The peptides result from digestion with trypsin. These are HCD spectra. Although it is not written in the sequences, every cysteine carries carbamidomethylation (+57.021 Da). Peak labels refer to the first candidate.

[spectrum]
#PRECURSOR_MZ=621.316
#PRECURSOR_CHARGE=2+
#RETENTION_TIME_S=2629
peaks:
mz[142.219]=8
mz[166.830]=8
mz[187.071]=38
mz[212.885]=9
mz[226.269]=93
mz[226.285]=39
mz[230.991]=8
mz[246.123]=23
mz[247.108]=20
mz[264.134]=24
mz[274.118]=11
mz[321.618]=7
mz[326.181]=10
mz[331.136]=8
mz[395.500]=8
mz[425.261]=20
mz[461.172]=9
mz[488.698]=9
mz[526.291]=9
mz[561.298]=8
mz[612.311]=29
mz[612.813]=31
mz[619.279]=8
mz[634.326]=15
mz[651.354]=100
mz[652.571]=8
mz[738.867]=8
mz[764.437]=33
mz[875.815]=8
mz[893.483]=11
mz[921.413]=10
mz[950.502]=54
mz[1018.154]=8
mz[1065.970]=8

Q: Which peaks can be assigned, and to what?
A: 187.071 int. GE, 264.134 a2, 274.118 b2-H2O, 326.181 y5(2+), 331.136 b3-H2O, 425.261 y3, 612.311 precursor-H2O(2+), 612.813 precursor-H2O(2+) iso1, 634.326 y5-NH3, 651.354 y5, 764.437 y6, 893.483 y7, 950.502 y8

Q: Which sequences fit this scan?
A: {"QYGELPEHIR": 0.99}

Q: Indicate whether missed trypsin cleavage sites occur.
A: It has none.

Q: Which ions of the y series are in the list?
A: y3, y5, y6, y7 and y8.

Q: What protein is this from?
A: Uncharacterized protein (CHLRE_02g103550v5, A8I4H4, Chlamydomonas reinhardtii), residues 105 to 114.

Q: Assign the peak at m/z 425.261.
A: The peak at m/z 425.261 comes from y3, that is, the last 3 residues (HIR), charge 1+.